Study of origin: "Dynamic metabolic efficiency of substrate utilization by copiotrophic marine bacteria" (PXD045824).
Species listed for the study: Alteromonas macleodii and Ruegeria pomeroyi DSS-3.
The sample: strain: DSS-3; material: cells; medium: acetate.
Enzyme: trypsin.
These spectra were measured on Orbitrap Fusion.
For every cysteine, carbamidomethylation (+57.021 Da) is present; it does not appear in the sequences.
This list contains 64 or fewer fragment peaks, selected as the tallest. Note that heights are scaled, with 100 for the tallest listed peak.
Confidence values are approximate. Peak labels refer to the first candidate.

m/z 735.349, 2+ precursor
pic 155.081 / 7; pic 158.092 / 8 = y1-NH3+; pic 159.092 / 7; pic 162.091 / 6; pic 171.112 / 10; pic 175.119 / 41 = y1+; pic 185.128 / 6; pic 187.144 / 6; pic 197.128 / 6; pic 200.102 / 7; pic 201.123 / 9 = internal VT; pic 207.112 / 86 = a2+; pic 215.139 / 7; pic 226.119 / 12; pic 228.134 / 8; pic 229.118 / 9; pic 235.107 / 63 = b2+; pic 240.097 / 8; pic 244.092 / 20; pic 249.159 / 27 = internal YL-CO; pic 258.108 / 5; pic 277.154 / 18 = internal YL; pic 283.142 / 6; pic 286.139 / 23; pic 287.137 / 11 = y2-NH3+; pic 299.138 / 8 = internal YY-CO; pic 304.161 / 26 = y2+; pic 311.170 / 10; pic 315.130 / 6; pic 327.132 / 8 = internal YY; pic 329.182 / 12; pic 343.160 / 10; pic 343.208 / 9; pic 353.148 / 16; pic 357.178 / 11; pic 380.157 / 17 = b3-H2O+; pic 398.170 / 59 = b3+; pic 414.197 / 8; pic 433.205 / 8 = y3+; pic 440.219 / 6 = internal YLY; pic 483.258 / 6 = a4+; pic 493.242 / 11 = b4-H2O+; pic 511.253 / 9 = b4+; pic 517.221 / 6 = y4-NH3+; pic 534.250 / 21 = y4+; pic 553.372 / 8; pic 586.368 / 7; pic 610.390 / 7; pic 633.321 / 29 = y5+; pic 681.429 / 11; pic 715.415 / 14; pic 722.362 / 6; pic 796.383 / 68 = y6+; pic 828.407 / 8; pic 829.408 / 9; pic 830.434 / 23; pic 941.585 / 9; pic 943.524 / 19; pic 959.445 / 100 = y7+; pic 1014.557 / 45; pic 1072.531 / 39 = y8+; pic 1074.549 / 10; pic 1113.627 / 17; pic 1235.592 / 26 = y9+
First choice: SFYLYYVTEER (very strong, 99%)
Mods: none
Formula: C70H96N14O21
Intensity explained: 62%
Cleavages seen: 9 of 10
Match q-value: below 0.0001
Taxon: Ruegeria pomeroyi
Precursor neutral mass: 1468.683 Da
Order not shown by the fragments: S1-F2
Likely also present: LDGAVALDEIAQVR, 2+, precursor 735.40. Ions: b2+ 229.12, b3+ 286.14, b4+ 357.18, y5+ 586.37, y7+ 830.43, y8+ 943.52, y9+ 1014.56, y10+ 1113.63